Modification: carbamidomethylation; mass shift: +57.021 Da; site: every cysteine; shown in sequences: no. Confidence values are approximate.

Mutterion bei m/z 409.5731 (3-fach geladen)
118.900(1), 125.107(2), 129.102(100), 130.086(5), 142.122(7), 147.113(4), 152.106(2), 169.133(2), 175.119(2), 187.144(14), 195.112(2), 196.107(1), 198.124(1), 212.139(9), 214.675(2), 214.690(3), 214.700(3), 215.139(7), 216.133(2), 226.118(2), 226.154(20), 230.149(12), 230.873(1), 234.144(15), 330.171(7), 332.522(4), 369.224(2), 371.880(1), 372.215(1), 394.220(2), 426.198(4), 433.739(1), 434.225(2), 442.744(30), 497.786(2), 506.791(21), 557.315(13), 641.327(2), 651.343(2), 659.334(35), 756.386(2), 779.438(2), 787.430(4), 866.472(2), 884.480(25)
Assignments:
mz,ion
147.113,y1 +K
234.144,y2 +S
434.225,y4 +AE
659.334,y6 +PQ
330.171,y6(2+)
787.430,y7 +K
394.220,y7(2+)
884.480,y8 +P
442.744,y8(2+)
506.791,y9(2+) +K
557.315,y10(2+) +T
371.880,y10(3+)
215.139,b2 +LT
129.102,y1-H2O
130.086,y1-NH3
216.133,y2-H2O
641.327,y6-H2O
866.472,y8-H2O
433.739,y8-H2O(2+)
497.786,y9-H2O(2+)
187.144,a2
198.124,internal PQ-CO
212.139,internal TK-H2O
226.118,internal PQ
226.154,internal KP
230.149,internal TK
426.198,internal PQAE
651.343,internal PKPQAE
372.215,y10(3+) iso1
Best candidate: LTKPKPQAESK
Confidence in the match: high
Modifications: none; Calculated mass: 1225.7030 Da; Error: -4.5 ppm; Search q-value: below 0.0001; Species: Mus musculus; Observed mass: 1225.697 Da

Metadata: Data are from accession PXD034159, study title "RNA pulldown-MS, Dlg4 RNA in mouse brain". The sample was sourced from Mus musculus. Sample details: material: brain lysate; extract: RNA pulldown eluate (biotin elution). Digestion of the proteins employed trypsin. Acquired on Q Exactive HF.